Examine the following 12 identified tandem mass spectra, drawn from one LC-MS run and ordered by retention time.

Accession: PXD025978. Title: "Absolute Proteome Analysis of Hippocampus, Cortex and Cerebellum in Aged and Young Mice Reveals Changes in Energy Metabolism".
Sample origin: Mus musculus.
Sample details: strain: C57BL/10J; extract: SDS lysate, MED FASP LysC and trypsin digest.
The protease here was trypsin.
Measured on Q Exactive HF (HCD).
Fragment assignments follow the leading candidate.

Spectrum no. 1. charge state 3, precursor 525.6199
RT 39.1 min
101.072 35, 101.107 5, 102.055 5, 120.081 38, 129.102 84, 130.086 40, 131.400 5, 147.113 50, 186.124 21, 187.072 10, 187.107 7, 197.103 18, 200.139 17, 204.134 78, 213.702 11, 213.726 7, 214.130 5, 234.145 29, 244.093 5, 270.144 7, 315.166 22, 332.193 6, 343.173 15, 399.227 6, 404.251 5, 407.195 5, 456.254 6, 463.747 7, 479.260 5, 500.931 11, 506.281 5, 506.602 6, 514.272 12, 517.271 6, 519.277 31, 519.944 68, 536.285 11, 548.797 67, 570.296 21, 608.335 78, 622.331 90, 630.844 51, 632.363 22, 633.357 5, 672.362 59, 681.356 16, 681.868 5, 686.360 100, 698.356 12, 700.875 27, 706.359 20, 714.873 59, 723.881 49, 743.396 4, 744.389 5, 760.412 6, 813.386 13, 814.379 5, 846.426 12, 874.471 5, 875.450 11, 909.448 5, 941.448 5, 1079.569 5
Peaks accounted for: 147.113 is y1 +K, 204.134 is y2 +G, 332.193 is y3 +Q, 479.260 is y4 +F, 536.285 is y5 +G, 681.356 is y13++, 214.130 is b2 +GR, 343.173 is b3 +E, 399.227 is b8++, 463.747 is b9++ +E, 548.797 is b11++ +LG, 622.331 is b12++ +F, 686.360 is b13++ +Q, 714.873 is b14++ +G, 129.102 is y1-H2O, 130.086 is y1-NH3, 186.124 is y2-H2O, 187.107 is y2-NH3, 315.166 is y3-NH3, 672.362 is y13-H2O++, 197.103 is b2-NH3, 909.448 is b9-NH3, 1079.569 is b11-NH3, 706.359 is b14-NH3++, 519.944 is p-NH3+++, 456.254 is internal GREL, 101.072 is immonium Q, 101.107 is immonium K, 102.055 is immonium E, 120.081 is immonium F
Leading candidate: GREALGGRELGFQGK
Est. probability: 99%
Not ruled out: none close
Formula: C67H111N23O21
Monoisotopic mass: 1573.8325 Da
Intensity explained: 65%
Bonds covered: 9 of 14

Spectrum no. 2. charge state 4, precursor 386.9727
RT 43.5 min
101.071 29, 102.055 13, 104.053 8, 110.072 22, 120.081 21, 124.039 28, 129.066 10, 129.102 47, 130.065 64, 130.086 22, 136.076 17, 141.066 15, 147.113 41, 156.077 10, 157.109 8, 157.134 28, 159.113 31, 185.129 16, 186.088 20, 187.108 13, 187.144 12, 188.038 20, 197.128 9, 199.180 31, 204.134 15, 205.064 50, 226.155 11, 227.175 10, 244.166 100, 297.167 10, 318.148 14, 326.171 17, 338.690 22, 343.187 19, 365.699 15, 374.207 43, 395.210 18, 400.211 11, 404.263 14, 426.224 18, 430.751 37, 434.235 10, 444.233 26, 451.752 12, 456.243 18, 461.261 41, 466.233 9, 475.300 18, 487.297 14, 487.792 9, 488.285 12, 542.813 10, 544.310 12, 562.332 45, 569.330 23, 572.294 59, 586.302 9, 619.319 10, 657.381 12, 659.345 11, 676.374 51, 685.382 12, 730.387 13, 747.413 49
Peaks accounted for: 147.113 is y1 +K, 404.263 is y3 +TR, 475.300 is y4 +A, 562.332 is y5 +S, 676.374 is y6 +N, 338.690 is y6++, 747.413 is y7 +A, 374.207 is y7++, 430.751 is y8++ +L, 487.297 is y9++ +L, 343.187 is b2 +RW, 444.233 is b3 +T, 572.294 is b4 +Q, 685.382 is b5 +L, 129.102 is y1-H2O, 130.086 is y1-NH3, 659.345 is y6-NH3, 730.387 is y7-NH3, 365.699 is y7-NH3++, 542.813 is y10-NH3++, 426.224 is b3-H2O, 657.381 is a5, 101.071 is immonium Q
Leading candidate: RWTQLLANSATRK
Est. probability: 99%
Not ruled out: none close
Formula: C67H113N23O19
Monoisotopic mass: 1543.8583 Da
Intensity explained: 43%
Bonds covered: 10 of 12

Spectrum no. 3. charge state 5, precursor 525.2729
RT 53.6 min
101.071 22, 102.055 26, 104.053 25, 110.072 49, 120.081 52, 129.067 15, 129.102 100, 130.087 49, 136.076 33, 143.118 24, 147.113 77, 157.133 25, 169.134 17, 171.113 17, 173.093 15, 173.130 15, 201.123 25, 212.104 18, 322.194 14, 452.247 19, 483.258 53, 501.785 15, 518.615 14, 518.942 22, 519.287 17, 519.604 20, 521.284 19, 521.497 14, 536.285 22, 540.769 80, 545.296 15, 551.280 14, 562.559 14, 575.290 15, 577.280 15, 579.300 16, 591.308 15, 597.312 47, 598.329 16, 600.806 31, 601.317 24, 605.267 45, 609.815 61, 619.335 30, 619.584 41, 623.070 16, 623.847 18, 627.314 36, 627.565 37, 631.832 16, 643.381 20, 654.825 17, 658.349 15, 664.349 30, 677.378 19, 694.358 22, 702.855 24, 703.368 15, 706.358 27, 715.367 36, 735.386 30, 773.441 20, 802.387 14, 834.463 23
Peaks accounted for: 147.113 is y1 +K, 483.258 is y7++, 540.769 is y8++ +D, 597.312 is y9++ +L, 702.855 is y11++ +PN, 171.113 is b2 +VA, 834.463 is b7, 501.785 is b9++ +PA, 545.296 is b10++ +S, 609.815 is b11++ +E, 658.349 is b12++ +P, 715.367 is b13++ +N, 129.102 is y1-H2O, 130.087 is y1-NH3, 706.358 is y5-NH3, 694.358 is y11-NH3++, 802.387 is y13-NH3++, 536.285 is b10-H2O++, 600.806 is b11-H2O++, 143.118 is a2, 212.104 is internal PN, 101.071 is immonium Q, 102.055 is immonium E, 110.072 is immonium H, 136.076 is immonium Y
Leading candidate: VAEQLRHPASEPNLDLERYQEK
Est. probability: 90%
Not ruled out: none close
Formula: C113H180N34O38
Monoisotopic mass: 2621.3198 Da
Intensity explained: 52%
Bonds covered: 10 of 21

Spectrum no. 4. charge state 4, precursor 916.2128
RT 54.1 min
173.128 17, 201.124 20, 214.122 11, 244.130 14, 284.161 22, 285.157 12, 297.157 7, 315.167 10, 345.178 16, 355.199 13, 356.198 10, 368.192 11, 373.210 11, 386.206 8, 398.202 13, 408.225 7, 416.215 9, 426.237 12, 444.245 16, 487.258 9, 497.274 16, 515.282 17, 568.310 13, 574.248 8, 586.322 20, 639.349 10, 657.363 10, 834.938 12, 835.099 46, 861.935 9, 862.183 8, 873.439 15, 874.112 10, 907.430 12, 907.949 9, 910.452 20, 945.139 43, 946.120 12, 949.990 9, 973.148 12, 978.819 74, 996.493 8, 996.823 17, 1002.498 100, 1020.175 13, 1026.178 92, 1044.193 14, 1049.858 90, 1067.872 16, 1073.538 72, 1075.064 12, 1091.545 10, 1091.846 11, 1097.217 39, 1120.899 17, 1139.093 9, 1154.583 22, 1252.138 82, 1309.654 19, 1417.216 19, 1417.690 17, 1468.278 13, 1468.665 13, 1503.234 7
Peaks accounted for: 368.192 is y10+++, 834.938 is y15++, 949.990 is y17++ +TE, 1075.064 is y19++ +HL, 1139.093 is y20++ +Q, 1252.138 is y22++ +PE, 835.099 is y22+++, 1309.654 is y23++ +D, 873.439 is y23+++, 1417.216 is y25++ +SQ, 945.139 is y25+++, 978.819 is y26+++ +T, 1503.234 is y27++ +A, 1002.498 is y27+++, 1026.178 is y28+++ +A, 1049.858 is y29+++ +A, 1073.538 is y30+++ +A, 1097.217 is y31+++ +A, 1120.899 is y32+++ +A, 1154.583 is y33+++ +T, 201.124 is b2 +VT, 373.210 is b4 +TA, 444.245 is b5 +A, 515.282 is b6 +A, 586.322 is b7 +A, 657.363 is b8 +A, 284.161 is b3-H2O, 355.199 is b4-H2O, 426.237 is b5-H2O, 497.274 is b6-H2O, 568.310 is b7-H2O, 639.349 is b8-H2O, 173.128 is a2, 244.130 is internal TAA, 285.157 is internal AAAA, 315.167 is internal TAAA, 345.178 is internal TTAA
Leading candidate: VTTAAAAAATSQDPEQHLTELREPASGTNQRQPSK
Est. probability: 90%
Not ruled out: none close
Formula: C151H249N49O57
Monoisotopic mass: 3660.8092 Da
Intensity explained: 77%
Bonds covered: 16 of 34

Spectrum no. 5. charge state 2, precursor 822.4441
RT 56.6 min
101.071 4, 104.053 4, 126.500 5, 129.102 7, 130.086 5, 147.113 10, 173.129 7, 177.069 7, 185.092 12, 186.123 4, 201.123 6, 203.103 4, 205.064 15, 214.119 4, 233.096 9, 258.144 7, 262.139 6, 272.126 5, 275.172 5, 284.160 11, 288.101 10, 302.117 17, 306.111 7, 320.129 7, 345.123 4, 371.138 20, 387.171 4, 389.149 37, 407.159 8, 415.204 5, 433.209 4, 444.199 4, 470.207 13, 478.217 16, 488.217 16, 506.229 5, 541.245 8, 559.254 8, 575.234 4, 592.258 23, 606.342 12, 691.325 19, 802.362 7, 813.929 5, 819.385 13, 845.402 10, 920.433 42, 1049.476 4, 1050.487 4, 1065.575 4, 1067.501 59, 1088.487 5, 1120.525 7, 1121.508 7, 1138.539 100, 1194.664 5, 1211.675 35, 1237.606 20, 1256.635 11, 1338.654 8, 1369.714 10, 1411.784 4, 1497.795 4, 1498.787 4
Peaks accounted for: 147.113 is y1 +K, 275.172 is y2 +Q, 1211.675 is y10, 606.342 is y10++, 1411.784 is y12 +SL, 233.096 is b2 +MT, 320.129 is b3 +S, 433.209 is b4 +L, 1256.635 is b11, 1369.714 is b12 +I, 129.102 is y1-H2O, 130.086 is y1-NH3, 258.144 is y2-NH3, 302.117 is b3-H2O, 415.204 is b4-H2O, 813.929 is p-NH3++, 101.071 is immonium Q, 104.053 is immonium M
Leading candidate: MTSLPAERIQEIQK
Est. probability: 90%
Not ruled out: none close
Formula: C70H122N20O23S
Monoisotopic mass: 1642.8712 Da
Intensity explained: 21%
Bonds covered: 6 of 13
Apparently also in the isolation window: TCTTVAFTQVNSEDK (2+), giving 205.064 is b2, 262.139 is y2, 306.111 is b3, 407.159 is b4, 478.217 is y4, 506.229 is b5, 592.258 is y5, 691.325 is y6, 819.385 is y7, 920.433 is y8, 1067.501 is y9, 1138.539 is y10, 1237.606 is y11, 1338.654 is y12

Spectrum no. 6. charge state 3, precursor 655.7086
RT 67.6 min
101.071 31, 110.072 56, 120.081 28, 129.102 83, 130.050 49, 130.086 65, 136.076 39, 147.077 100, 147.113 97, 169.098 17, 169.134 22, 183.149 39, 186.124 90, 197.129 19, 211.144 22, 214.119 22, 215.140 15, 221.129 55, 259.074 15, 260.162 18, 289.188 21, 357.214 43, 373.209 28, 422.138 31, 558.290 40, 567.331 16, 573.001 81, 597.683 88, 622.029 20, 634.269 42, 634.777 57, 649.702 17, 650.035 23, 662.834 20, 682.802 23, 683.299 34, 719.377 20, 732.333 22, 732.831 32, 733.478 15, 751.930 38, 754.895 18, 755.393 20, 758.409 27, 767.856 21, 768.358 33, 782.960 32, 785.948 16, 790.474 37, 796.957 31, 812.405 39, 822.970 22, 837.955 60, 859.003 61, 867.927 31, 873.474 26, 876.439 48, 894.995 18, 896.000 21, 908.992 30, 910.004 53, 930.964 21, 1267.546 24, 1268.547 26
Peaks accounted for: 147.113 is y1 +K, 373.209 is y3 +PE, 790.474 is y13++, 859.003 is y14++ +H, 573.001 is y14+++, 622.029 is y15+++ +F, 796.957 is b13++, 910.004 is b15++ +PE, 129.102 is y1-H2O, 130.086 is y1-NH3, 221.129 is a2, 649.702 is p-H2O+++, 650.035 is p-NH3+++, 101.071 is immonium Q, 110.072 is immonium H, 120.081 is immonium F
Leading candidate: TFHDLVRVIRQQVPEK
Est. probability: 90%
Not ruled out: none close
Formula: C88H145N27O24
Monoisotopic mass: 1964.0956 Da
Intensity explained: 33%
Bonds covered: 5 of 15

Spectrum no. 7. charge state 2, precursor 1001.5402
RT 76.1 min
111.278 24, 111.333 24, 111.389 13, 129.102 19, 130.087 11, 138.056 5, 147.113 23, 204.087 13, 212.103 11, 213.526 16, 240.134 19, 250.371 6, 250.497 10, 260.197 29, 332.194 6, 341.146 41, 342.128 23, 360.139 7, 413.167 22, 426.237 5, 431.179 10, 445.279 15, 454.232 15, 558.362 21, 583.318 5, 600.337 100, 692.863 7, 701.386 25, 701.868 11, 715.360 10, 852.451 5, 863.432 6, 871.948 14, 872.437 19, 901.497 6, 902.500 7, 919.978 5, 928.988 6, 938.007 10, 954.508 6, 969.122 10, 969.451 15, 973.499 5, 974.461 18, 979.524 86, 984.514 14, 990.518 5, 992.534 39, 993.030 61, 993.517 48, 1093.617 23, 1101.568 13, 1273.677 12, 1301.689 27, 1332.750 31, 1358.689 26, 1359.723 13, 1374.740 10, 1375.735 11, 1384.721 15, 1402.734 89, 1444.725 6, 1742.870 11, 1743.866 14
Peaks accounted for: 147.113 is y1 +K, 260.197 is y2 +I, 600.337 is y5 +PNE, 701.386 is y6 +T, 901.497 is y8 +SL, 902.500 is y16++, 954.508 is b9, 1101.568 is b10 +F, 1301.689 is b12 +SL, 1402.734 is b13 +T, 701.868 is b13++, 1742.870 is b16 +PNE, 871.948 is b16++, 129.102 is y1-H2O, 130.087 is y1-NH3, 583.318 is y5-NH3, 1384.721 is b13-H2O, 692.863 is b13-H2O++, 863.432 is b16-NH3++, 919.978 is b17-NH3++, 1374.740 is a13, 992.534 is p-H2O++, 993.030 is p-NH3++, 212.103 is internal PN, 341.146 is internal PNE, 426.237 is internal LTPN, 454.232 is internal PNEI, 1375.735 is a13 M+1, 1743.866 is b16 M+1
Leading candidate: TPLGERSVNFSLTPNEIK
Est. probability: 90%
Not ruled out: none close
Formula: C88H144N24O29
Monoisotopic mass: 2001.0531 Da
Intensity explained: 51%
Bonds covered: 7 of 17

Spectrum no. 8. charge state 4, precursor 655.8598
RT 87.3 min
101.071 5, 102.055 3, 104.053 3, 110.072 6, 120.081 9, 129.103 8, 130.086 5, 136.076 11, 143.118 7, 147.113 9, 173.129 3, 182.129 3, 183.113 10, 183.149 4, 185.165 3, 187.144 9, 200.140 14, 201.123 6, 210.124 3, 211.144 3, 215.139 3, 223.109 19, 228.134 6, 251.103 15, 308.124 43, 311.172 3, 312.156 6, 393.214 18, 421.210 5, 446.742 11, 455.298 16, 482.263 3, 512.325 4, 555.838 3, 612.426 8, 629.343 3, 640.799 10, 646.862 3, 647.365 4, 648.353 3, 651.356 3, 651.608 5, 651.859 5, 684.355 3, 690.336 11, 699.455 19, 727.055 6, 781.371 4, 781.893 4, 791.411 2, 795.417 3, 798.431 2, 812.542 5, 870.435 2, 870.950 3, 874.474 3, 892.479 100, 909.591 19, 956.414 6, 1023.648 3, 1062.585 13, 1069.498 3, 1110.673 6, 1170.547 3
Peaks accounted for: 147.113 is y1 +K, 612.426 is y5, 699.455 is y6 +S, 812.542 is y7 +L, 909.591 is y8 +P, 455.298 is y8++, 1023.648 is y9 +N, 512.325 is y9++, 1110.673 is y10 +S, 555.838 is y10++, 684.355 is y18+++, 727.055 is y20+++ +GA, 798.431 is y22+++ +TL, 228.134 is b2 +QV, 129.103 is y1-H2O, 130.086 is y1-NH3, 210.124 is b2-H2O, 311.172 is b3-H2O, 312.156 is b3-NH3, 482.263 is b5-NH3, 640.799 is b12-H2O++, 690.336 is b13-H2O++, 101.071 is a1, 200.140 is a2, 651.356 is p-H2O++++, 651.608 is p-NH3++++, 102.055 is immonium E, 110.072 is immonium H, 120.081 is immonium F, 651.859 is p-NH3++++ M+1
Leading candidate: QVTLGAFGHEEEVISNPLSPRVIK
Est. probability: 90%
Not ruled out: none close
Formula: C117H190N32O36
Monoisotopic mass: 2619.4021 Da
Intensity explained: 38%
Bonds covered: 10 of 23
Apparently also in the isolation window: SYGIPFIETSAK (2+), giving 251.103 is b2, 308.124 is b3, 421.210 is b4, 892.479 is y8, 1062.585 is y10

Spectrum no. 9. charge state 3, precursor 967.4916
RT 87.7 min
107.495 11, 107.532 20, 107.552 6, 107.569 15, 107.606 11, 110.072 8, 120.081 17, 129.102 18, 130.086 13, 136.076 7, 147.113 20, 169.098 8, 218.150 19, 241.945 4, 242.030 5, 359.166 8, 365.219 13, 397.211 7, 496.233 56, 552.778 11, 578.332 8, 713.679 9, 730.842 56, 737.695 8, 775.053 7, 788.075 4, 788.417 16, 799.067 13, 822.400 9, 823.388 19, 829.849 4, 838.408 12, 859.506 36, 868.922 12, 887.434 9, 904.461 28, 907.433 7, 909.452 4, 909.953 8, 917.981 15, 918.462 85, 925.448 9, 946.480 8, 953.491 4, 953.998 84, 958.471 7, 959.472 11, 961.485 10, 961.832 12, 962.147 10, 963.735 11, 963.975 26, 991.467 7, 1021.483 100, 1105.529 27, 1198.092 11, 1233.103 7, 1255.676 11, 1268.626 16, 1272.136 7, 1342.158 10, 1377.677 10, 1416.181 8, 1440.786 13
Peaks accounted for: 147.113 is y1 +K, 218.150 is y2 +A, 365.219 is y3 +F, 578.332 is y6 +AAA, 859.506 is y9 +PAI, 1440.786 is y15, 359.166 is b3 +SRD, 991.467 is b8, 496.233 is b8++, 552.778 is b9++ +L, 730.842 is b13++, 823.388 is b15++ +GQ, 907.433 is b17++ +PA, 963.975 is b18++ +L, 1021.483 is b19++ +D, 1105.529 is b21++ +PA, 1233.103 is b24++ +IAA, 1268.626 is b25++ +A, 1342.158 is b26++ +F, 1377.677 is b27++ +A, 129.102 is y1-H2O, 130.086 is y1-NH3, 961.485 is p-H2O+++, 169.098 is internal PA, 397.211 is internal PALD, 120.081 is immonium F, 136.076 is immonium Y
Leading candidate: SRDYTRPDLPSGDGQPALDPAIAAAFAK
Est. probability: 99%
Not ruled out: none close
Formula: C127H198N36O42
Monoisotopic mass: 2899.4464 Da
Intensity explained: 52%
Bonds covered: 14 of 27

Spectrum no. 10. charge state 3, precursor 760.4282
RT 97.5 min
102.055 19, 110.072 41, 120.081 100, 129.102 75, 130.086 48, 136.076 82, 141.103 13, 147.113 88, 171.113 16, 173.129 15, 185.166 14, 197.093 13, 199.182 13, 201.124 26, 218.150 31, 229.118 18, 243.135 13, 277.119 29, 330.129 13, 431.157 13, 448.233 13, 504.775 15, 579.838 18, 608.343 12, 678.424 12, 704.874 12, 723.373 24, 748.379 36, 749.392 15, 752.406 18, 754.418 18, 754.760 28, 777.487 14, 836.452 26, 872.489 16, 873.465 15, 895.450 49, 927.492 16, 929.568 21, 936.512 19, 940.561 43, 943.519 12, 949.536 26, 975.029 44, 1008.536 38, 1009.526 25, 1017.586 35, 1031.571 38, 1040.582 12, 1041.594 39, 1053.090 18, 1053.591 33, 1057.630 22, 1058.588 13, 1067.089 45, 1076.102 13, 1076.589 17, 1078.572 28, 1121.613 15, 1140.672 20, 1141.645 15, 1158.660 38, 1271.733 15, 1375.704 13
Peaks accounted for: 147.113 is y1 +K, 218.150 is y2 +A, 929.568 is y9, 1057.630 is y10 +Q, 1158.660 is y11 +T, 579.838 is y11++, 1271.733 is y12 +L, 748.379 is b6, 895.450 is b7 +F, 448.233 is b7++, 1008.536 is b8 +L, 504.775 is b8++, 1121.613 is b9 +L, 975.029 is b17++, 1031.571 is b18++ +L, 1067.089 is b19++ +A, 129.102 is y1-H2O, 130.086 is y1-NH3, 201.124 is y2-NH3, 1040.582 is y10-NH3, 1141.645 is y11-NH3, 1053.090 is y19-H2O++, 1053.591 is y19-NH3++, 752.406 is b13-NH3++, 1058.588 is b19-NH3++, 754.418 is p-H2O+++, 754.760 is p-NH3+++, 171.113 is internal AV, 120.081 is immonium F, 136.076 is immonium Y
Leading candidate: RSLMPYFLLTQAVRTGNLAK
Est. probability: 90%
Not ruled out: none close
Formula: C103H171N29O27S
Monoisotopic mass: 2278.2620 Da
Intensity explained: 61%
Bonds covered: 9 of 19

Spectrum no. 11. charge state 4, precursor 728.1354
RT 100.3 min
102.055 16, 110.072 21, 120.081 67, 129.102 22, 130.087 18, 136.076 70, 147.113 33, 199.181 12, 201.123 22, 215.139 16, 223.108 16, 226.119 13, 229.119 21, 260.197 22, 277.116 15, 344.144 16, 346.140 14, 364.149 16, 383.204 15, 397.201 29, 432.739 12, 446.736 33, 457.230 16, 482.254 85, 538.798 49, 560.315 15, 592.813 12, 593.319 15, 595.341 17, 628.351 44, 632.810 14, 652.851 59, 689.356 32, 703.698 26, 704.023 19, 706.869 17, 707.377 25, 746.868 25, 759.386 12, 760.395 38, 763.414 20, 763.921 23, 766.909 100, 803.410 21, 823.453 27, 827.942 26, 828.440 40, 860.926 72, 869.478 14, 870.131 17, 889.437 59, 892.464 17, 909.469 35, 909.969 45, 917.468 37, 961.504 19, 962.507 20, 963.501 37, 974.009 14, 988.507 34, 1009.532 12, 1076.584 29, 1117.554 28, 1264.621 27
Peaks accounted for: 147.113 is y1 +K, 560.315 is y4 +ERQ, 689.356 is y5 +E, 760.395 is y6 +A, 889.437 is y7 +E, 988.507 is y8 +V, 1117.554 is y9 +E, 1264.621 is y10 +F, 632.810 is y10++, 746.868 is y12++ +DI, 803.410 is y13++ +I, 860.926 is y14++ +D, 917.468 is y15++ +I, 974.009 is y16++ +L, 1009.532 is y17++ +A, 869.478 is y22+++, 397.201 is b7++, 892.464 is b8 +V, 446.736 is b8++, 963.501 is b9 +A, 482.254 is b9++, 1076.584 is b10 +L, 538.798 is b10++, 595.341 is b11++ +I, 652.851 is b12++ +D, 766.909 is b14++ +ID, 823.453 is b15++ +I, 961.504 is b17++ +FE, 129.102 is y1-H2O, 130.087 is y1-NH3, 201.123 is internal ID-CO, 229.119 is internal ID, 277.116 is internal FE, 344.144 is internal DID, 457.230 is internal IDID, 102.055 is immonium E, 110.072 is immonium H, 120.081 is immonium F
Leading candidate: TSDHRPVVALIDIDIFEVEAEERQK
Est. probability: 99%
Not ruled out: none close
Formula: C127H205N35O43
Monoisotopic mass: 2908.4931 Da
Intensity explained: 67%
Bonds covered: 17 of 24

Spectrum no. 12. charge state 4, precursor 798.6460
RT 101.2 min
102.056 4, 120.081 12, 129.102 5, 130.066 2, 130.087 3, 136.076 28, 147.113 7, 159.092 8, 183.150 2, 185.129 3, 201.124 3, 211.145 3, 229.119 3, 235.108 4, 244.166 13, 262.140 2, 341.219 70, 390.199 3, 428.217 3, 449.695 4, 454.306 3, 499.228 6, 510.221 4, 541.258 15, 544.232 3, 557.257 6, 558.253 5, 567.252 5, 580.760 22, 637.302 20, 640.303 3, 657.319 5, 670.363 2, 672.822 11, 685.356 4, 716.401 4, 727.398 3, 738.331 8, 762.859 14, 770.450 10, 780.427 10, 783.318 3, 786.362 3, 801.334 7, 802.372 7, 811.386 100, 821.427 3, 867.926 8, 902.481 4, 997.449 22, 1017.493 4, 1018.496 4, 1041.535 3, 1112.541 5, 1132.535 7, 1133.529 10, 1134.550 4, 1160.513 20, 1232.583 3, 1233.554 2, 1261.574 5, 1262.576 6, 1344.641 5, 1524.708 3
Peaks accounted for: 147.113 is y1 +K, 262.140 is y2 +D, 390.199 is y3 +Q, 1112.541 is y10, 1524.708 is y14, 762.859 is y14++, 811.386 is y15++ +P, 541.258 is y15+++, 867.926 is y16++ +L, 801.334 is b8, 997.449 is b10 +PV, 1160.513 is b11 +Y, 1344.641 is b13 +LA, 129.102 is y1-H2O, 130.087 is y1-NH3, 802.372 is y15-H2O++, 783.318 is b8-H2O, 183.150 is internal LP-CO, 185.129 is internal LA, 211.145 is internal LP, 510.221 is internal PPDAE, 102.056 is immonium E, 120.081 is immonium F, 136.076 is immonium Y
Leading candidate: SPEEGAETPVYLALLPPDAEGPHGQFVQDK
Est. probability: 90%
Not ruled out: none close
Formula: C143H215N35O48
Monoisotopic mass: 3190.5459 Da
Intensity explained: 49%
Bonds covered: 11 of 29